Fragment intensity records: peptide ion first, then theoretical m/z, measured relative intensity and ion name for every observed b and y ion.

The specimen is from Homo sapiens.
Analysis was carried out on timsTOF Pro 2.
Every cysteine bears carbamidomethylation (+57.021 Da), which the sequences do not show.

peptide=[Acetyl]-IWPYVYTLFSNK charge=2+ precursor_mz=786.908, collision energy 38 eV
• 342.181 — 33 <b2>
• 439.234 — 26 <b3>
• 602.297 — 26 <b4>
• 701.366 — 30 <b5>
• 872.451 — 12 <y7>
• 965.477 — 7 <b7>
• 1078.561 — 7 <b8>
• 1134.583 — 25 <y9>
• 1231.636 — 100 <y10>
• 1426.704 — 6 <b11>

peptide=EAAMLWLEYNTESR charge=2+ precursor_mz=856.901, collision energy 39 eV
• 403.165 — 42 <b4>
• 492.241 — 36 <y4>
• 516.249 — 100 <b5>
• 606.284 — 75 <y5>
• 769.348 — 49 <y6>
• 898.390 — 36 <y7>
• 944.455 — 20 <b8>
• 1011.474 — 64 <y8>
• 1197.553 — 46 <y9>
• 1310.638 — 73 <y10>

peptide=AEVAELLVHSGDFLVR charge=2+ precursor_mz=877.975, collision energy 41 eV
• 274.187 — 15 <y2>
• 300.155 — 13 <b3>
• 371.193 — 87 <b4>
• 500.235 — 34 <b5>
• 534.340 — 100 <y4>
• 613.319 — 56 <b6>
• 649.367 — 52 <y5>
• 706.388 — 59 <y6>
• 726.403 — 14 <b7>
• 793.420 — 92 <y7>
• 930.479 — 47 <y8>
• 962.531 — 44 <b9>
• 1029.548 — 13 <y9>
• 1142.632 — 13 <y10>
• 1221.611 — 13 <b12>

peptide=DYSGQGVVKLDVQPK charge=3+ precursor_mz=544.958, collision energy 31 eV
• 244.166 — 34 <y2>
• 372.224 — 60 <y3>
• 414.253 — 34 <y7²⁺>
• 463.787 — 81 <y8²⁺>
• 471.293 — 100 <y4>
• 541.832 — 30 <y10²⁺>
• 586.320 — 78 <y5>
• 605.861 — 64 <y11²⁺>
• 634.372 — 97 <y12²⁺>
• 677.888 — 36 <y13²⁺>
• 699.404 — 88 <y6>
• 827.499 — 52 <y7>
• 926.567 — 16 <y8>
• 1082.657 — 15 <y10>

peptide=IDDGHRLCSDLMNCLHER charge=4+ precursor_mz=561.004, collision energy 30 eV
• 304.162 — 16 <y2>
• 344.145 — 23 <b3>
• 357.671 — 46 <y5²⁺>
• 441.220 — 100 <y3>
• 480.213 — 40 <y7²⁺>
• 484.224 — 22 <b8²⁺>
• 554.305 — 23 <y4>
• 585.254 — 72 <b10²⁺>
• 594.268 — 38 <y9²⁺>
• 641.796 — 15 <b11²⁺>
• 707.316 — 14 <b12²⁺>
• 714.335 — 28 <y5>
• 828.378 — 50 <y6>
• 949.433 — 43 <y15²⁺>
• 959.419 — 34 <y7>
• 967.441 — 29 <b8>
• 1054.474 — 30 <b9>
• 1169.500 — 7 <b10>
• 1274.562 — 25 <y10>

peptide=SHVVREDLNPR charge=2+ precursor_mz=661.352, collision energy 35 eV
• 272.172 — 13 <y2>
• 324.167 — 58 <b3>
• 423.235 — 10 <b4>
• 499.299 — 100 <y4>
• 579.336 — 5 <b5>
• 614.326 — 31 <y5>
• 743.368 — 37 <y6>
• 823.406 — 10 <b7>
• 936.490 — 5 <b8>
• 1050.533 — 18 <b9>